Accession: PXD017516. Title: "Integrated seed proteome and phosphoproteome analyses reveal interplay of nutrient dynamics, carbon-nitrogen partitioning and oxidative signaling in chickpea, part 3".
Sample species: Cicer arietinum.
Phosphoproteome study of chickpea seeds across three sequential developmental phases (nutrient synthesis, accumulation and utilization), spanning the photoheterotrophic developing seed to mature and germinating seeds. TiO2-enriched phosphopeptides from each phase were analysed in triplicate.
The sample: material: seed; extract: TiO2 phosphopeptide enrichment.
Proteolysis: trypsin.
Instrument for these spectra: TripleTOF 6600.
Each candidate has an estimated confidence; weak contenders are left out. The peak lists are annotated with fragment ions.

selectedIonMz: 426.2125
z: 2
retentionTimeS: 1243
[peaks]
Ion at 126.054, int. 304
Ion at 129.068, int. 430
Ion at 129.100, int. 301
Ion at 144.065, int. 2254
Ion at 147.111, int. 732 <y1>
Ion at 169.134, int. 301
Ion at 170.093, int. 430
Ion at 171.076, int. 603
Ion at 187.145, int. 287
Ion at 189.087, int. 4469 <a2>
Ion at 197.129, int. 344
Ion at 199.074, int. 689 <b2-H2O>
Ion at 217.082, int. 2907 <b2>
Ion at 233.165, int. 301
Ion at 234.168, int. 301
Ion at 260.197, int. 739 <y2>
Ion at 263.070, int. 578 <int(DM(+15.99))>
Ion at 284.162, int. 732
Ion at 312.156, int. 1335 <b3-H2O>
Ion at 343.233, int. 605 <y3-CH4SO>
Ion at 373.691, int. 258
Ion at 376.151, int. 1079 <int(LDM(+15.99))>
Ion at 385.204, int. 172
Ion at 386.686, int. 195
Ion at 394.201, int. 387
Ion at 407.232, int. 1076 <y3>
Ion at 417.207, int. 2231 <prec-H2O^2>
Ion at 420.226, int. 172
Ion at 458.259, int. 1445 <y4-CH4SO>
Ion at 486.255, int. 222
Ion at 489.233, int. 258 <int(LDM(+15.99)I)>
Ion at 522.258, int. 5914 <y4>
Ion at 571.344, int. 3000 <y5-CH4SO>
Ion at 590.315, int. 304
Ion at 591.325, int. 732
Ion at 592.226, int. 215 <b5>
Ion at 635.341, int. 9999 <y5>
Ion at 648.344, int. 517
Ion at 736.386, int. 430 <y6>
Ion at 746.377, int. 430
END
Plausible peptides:
1. DTLDM(+15.99)IK: very high
Modified residues: oxidation on M5
Calculated monoisotopic mass: 850.4106 Da
Precursor error: -0.2 ppm
Species: Cicer arietinum
Observed mass: 850.410 Da